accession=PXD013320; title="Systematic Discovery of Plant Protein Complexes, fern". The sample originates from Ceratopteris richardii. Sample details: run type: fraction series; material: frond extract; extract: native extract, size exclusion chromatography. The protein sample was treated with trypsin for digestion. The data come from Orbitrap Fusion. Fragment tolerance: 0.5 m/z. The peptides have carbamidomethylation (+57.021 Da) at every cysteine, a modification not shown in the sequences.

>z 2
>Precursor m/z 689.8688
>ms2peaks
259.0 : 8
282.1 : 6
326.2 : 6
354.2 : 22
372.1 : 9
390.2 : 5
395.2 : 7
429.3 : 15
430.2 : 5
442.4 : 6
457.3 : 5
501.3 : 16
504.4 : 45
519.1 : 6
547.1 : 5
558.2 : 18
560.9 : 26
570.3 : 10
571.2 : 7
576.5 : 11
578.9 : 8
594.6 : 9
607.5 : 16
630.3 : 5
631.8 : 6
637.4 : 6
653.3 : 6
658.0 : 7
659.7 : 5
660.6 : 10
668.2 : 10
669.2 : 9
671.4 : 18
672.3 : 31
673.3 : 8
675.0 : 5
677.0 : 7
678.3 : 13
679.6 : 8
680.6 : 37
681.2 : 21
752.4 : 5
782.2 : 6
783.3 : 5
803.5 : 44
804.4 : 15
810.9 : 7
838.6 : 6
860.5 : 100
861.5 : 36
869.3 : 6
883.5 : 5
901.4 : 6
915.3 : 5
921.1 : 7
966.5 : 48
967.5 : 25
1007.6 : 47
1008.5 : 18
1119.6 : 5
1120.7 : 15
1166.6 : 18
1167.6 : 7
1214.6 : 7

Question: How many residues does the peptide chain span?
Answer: Length: 12 residues.

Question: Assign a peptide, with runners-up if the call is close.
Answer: EEIFGPVM(ox)SLLK
Certainty: confident, 99%

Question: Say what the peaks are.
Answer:
259.0 → b2
354.2 → b3-H2O
372.1 → b3
442.4 → y4-H2O
501.3 → b4-H2O
504.4 → y9++
558.2 → b5-H2O
560.9 → y10++
607.5 → y5
680.6 → precursor-H2O++
803.5 → y7
804.4 → y7 iso1
860.5 → y8
861.5 → y8 iso1
901.4 → b8-H2O
1007.6 → y9
1008.5 → y9 iso1
1119.6 → b10
1120.7 → y10
1214.6 → b11-H2O

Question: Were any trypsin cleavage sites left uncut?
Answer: No site was missed.

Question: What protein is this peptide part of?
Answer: Aldehyde dehydrogenase domain-containing protein (KP509_24G037400, A0A8T2RTV5), residues 401 to 412.

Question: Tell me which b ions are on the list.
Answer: b2, b3 and b10.